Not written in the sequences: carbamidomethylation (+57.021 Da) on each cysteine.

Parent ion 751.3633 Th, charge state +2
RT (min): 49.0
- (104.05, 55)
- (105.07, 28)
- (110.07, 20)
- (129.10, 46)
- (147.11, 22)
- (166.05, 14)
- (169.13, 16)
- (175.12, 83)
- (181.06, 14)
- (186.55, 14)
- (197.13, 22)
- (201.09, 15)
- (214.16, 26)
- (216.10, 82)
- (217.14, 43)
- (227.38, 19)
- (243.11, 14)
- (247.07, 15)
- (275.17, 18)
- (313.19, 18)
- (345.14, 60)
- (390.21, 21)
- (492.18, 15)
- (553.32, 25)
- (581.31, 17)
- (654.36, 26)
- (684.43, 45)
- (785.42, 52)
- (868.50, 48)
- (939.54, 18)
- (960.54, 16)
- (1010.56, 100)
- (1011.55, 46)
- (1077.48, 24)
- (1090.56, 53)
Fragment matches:
  147.11 y1
  684.43 y6
  1010.56 y9
  216.10 b2
  345.14 b3
  492.18 b4
  129.10 y1-H2O
  104.05 immonium M
Best candidate: SQEM(ox)PNDPDLVIK
Est. probability: 90%
Monoisotopic mass: 1500.7130 Da | Order taken from the database: S1-Q2, P5-D7, P8-I12

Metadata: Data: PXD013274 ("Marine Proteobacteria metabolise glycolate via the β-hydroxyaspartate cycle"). The biological material was derived from Paracoccus denitrificans PD1222. The study asks how marine Proteobacteria assimilate glyoxylate derived from glycolate, and proposes the β-hydroxyaspartate cycle. The proteome of Paracoccus denitrificans grown on glycolate was compared with growth on succinate, with four replicate cultures per carbon source. Conditions of this sample: strain: PD1222; material: cells; time: mid-exponential phase; extract: SDS lysate, tryptic peptides (SP3). The protein sample was treated with trypsin for digestion. Recorded on Q Exactive.